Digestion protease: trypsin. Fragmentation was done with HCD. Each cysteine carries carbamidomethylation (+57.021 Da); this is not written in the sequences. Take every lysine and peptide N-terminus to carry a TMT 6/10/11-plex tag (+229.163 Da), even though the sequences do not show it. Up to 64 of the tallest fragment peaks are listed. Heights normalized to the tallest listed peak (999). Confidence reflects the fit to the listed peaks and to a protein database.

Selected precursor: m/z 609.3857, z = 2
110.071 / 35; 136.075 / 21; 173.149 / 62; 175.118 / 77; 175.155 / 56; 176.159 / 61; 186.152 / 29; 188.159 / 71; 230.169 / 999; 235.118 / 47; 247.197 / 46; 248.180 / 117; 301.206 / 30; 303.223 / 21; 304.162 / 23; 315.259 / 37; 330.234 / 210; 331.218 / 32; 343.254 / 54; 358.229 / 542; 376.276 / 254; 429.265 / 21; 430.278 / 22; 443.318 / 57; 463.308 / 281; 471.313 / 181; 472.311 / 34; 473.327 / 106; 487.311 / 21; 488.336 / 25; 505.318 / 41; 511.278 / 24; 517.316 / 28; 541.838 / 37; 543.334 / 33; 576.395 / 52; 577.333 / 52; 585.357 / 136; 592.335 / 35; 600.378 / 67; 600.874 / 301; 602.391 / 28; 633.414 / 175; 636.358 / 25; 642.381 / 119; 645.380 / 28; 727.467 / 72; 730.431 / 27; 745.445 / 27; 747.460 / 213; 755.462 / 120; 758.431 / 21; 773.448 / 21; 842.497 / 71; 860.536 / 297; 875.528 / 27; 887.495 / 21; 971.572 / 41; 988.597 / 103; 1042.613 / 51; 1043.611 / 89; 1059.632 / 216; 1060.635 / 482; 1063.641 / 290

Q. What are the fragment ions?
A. y1 +K 376.276, y2 +S 463.308, y3 +L 576.395, y4 +G 633.414, y5 +N 747.460, y6 +L 860.536, b1 +Q 358.229, b2 +L 471.313, b3 +N 585.357, b4 +G 642.381, b5 +L 755.462, b6 +S 842.497, y5-NH3 730.431, a1 330.234, a2 443.318, a5 727.467, parent-H2O++ 600.378, parent-NH3++ 600.874, intact tag 230.169

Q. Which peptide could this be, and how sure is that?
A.
1. QLNGLSK: 99%

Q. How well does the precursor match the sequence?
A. Referenced to the computed m/z of 609.3845, the error is +1.9 ppm.

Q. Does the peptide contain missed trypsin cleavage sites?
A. The peptide contains none.

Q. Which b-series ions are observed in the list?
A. b1, b2, b3, b4, b5 and b6.

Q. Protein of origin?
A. Polypeptide N-acetylgalactosaminyltransferase 17 (GALNT17, Q6IS24, Homo sapiens), residues 77 to 83 (other genes whose proteins hold it: 1).